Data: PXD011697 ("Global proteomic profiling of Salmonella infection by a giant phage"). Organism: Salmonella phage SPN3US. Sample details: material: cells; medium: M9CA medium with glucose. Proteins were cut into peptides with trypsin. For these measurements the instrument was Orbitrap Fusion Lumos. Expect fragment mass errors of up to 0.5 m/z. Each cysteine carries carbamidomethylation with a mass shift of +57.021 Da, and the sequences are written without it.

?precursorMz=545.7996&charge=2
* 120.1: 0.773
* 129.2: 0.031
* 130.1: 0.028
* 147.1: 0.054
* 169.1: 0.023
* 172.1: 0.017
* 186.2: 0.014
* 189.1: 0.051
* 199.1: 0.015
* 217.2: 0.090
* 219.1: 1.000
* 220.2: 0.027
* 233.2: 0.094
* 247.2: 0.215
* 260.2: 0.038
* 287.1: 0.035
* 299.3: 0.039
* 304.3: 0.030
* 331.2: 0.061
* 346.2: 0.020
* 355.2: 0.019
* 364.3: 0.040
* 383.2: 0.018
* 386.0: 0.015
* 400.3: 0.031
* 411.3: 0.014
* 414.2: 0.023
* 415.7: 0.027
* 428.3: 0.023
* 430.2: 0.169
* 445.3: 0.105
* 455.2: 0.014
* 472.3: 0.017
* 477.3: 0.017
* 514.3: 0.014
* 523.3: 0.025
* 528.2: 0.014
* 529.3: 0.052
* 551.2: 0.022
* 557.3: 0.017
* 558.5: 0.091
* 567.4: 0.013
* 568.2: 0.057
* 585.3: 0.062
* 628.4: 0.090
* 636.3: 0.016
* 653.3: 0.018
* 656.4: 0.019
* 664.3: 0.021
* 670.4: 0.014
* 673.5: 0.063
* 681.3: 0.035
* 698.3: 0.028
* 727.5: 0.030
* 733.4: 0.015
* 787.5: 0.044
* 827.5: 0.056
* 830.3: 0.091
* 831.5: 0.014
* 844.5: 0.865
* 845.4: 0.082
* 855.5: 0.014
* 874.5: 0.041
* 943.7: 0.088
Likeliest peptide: FVGNDINALK
P(correct): 0.99
Modified residues: none
Theoretical neutral mass: 1089.5819 Da
Precursor error: +2.6 ppm
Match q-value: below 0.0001
Protein match: Uncharacterized protein (SPN3US_0054, G5DEE7)
Location: 211-220
Taxon: Salmonella phage
Neutral mass: 1089.585 Da
Order not shown by the fragments: none
Ion assignments: y1-H2O (129.2), y1 (147.1), a2 (219.1), b2 (247.2), y2 (260.2), b3 (304.3), y3 (331.2), b4-H2O (400.3), y4-NH3 (428.3), y4 (445.3), y5 (558.5), b6-H2O (628.4), y6 (673.5), y7 (787.5), y8-NH3 (827.5), y8 (844.5), y8 iso1 (845.4), y9 (943.7)